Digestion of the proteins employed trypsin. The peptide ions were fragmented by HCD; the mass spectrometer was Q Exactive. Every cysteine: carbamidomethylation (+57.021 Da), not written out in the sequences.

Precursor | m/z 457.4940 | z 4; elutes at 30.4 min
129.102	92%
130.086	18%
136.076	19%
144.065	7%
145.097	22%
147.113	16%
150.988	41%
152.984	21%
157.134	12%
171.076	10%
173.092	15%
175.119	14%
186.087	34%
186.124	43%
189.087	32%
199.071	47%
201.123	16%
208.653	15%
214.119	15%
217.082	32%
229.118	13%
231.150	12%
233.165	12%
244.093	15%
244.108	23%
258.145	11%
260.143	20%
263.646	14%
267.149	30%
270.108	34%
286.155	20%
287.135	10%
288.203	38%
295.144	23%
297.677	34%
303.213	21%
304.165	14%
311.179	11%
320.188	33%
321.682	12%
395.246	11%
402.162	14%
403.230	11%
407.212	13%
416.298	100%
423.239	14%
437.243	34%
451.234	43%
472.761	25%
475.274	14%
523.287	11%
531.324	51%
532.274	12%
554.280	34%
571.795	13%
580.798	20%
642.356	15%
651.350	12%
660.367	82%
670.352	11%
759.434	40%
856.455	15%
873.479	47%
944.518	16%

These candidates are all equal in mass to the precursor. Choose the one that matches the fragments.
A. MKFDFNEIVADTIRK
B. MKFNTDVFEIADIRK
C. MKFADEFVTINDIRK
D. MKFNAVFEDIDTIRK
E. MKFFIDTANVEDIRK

E, which is MKFFIDTANVEDIRK. Matched b and y ions stand at 6 for A, 7 for B, 8 for C, 6 for D and 16 for E.

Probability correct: 99%
Peak annotations: 147.113 y1+ +K | 303.213 y2+ +R | 416.298 y3+ +I | 208.653 y3++ | 531.324 y4+ +D | 660.367 y5+ +E | 759.434 y6+ +V | 873.479 y7+ +N | 437.243 y7++ | 944.518 y8+ +A | 472.761 y8++ | 523.287 y9++ +T | 580.798 y10++ +D | 260.143 b2+ +MK | 407.212 b3+ +F | 554.280 b4+ +F | 129.102 y1-H2O+ | 130.086 y1-NH3+ | 642.356 y5-H2O+ | 321.682 y5-H2O++ | 856.455 y7-NH3+ | 571.795 y10-H2O++ | 287.135 internal TAN | 402.162 internal DTAN | 423.239 internal KFF